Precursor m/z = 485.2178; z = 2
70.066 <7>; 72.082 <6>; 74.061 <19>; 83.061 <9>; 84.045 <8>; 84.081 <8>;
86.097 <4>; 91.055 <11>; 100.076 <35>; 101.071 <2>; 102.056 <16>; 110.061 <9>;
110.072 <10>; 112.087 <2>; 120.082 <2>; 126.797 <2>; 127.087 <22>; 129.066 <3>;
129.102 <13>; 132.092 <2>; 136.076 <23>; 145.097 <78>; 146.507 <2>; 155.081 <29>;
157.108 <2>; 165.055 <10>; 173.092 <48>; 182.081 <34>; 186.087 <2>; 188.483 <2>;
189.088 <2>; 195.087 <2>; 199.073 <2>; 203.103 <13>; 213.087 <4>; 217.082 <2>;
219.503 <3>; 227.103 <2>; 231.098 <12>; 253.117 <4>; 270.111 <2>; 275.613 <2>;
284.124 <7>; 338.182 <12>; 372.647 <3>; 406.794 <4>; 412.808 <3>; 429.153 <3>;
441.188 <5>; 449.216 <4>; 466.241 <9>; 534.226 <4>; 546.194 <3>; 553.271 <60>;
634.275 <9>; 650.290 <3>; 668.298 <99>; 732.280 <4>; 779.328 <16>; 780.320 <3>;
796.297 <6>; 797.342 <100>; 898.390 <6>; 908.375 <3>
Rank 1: ATEDSQRY [high]
Calculated monoisotopic mass: 968.4199 Da | Precursor error: +1.1 ppm | Share of listed intensity explained: 73% | Backbone bonds with an ion: 7 of 7 | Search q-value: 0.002 | Protein: Protein yippee-like 5 (YPEL5, P62699) | Location: 87-94
What each peak is:
m/z 182.081: y1 +Y
m/z 338.182: y2 +R
m/z 466.241: y3 +Q
m/z 553.271: y4 +S
m/z 668.298: y5 +D
m/z 797.342: y6 +E
m/z 898.390: y7 +T
m/z 173.092: b2 +AT
m/z 449.216: y3-NH3
m/z 650.290: y5-H2O
m/z 779.328: y6-H2O
m/z 780.320: y6-NH3
m/z 441.188: y7-NH3 2+
m/z 155.081: b2-H2O
m/z 284.124: b3-H2O
m/z 145.097: a2
m/z 203.103: int. TE-CO
m/z 213.087: int. TE-H2O
m/z 231.098: int. TE
m/z 74.061: immonium T
m/z 84.045: immonium E-H2O
m/z 101.071: immonium Q
m/z 102.056: immonium E
m/z 112.087: immonium R-NH3
m/z 136.076: immonium Y

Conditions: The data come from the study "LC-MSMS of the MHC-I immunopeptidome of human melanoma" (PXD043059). organism=Homo sapiens. Experimental condition: extract: MHC class I immunoprecipitated peptides. No protease step here; the peptides were measured undigested. Spectrometer: orbitrap.